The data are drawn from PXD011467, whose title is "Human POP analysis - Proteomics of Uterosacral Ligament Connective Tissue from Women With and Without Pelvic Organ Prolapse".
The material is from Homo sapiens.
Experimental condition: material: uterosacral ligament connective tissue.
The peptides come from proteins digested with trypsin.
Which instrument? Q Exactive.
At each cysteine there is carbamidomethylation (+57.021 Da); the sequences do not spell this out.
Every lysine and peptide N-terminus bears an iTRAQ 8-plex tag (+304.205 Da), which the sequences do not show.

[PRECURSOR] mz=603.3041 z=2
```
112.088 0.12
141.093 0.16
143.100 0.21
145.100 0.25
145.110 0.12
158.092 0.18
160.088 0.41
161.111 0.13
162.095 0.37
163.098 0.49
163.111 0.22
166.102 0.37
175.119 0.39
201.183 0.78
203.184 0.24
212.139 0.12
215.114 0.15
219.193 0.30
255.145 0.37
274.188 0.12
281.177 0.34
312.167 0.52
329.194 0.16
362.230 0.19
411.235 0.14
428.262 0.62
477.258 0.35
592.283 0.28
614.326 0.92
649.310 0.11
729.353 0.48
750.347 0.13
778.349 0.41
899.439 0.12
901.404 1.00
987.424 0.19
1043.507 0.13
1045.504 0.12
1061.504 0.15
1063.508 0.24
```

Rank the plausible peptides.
{"GDDGEVGPR": "99%"}

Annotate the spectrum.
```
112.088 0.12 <R-NH3 immonium>
141.093 0.16 <none>
143.100 0.21 <none>
145.100 0.25 <none>
145.110 0.12 <none>
158.092 0.18 <y(1)-NH3>
160.088 0.41 <none>
161.111 0.13 <none>
162.095 0.37 <none>
163.098 0.49 <none>
163.111 0.22 <none>
166.102 0.37 <none>
175.119 0.39 <y(1)>
201.183 0.78 <none>
203.184 0.24 <none>
212.139 0.12 <none>
215.114 0.15 <none>
219.193 0.30 <none>
255.145 0.37 <y(2)-NH3>
274.188 0.12 <none>
281.177 0.34 <none>
312.167 0.52 <y(3)-NH3>
329.194 0.16 <y(3)>
362.230 0.19 <b(1)>
411.235 0.14 <y(4)-NH3>
428.262 0.62 <y(4)>
477.258 0.35 <b(2)>
592.283 0.28 <b(3)>
614.326 0.92 <y(6)>
649.310 0.11 <b(4)>
729.353 0.48 <y(7)>
750.347 0.13 <none>
778.349 0.41 <b(5)>
899.439 0.12 <none>
901.404 1.00 <none>
987.424 0.19 <none>
1043.507 0.13 <none>
1045.504 0.12 <none>
1061.504 0.15 <none>
1063.508 0.24 <none>
```

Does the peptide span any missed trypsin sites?
Missed sites: 0.

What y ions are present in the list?
y1, y3, y4, y6 and y7.

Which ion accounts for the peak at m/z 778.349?
Ion b(5) is the peak at m/z 778.349: the first 5 residues (GDDGE), charge 1+.

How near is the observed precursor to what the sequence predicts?
m/z (calc) = 603.3068; error = -4.5 ppm.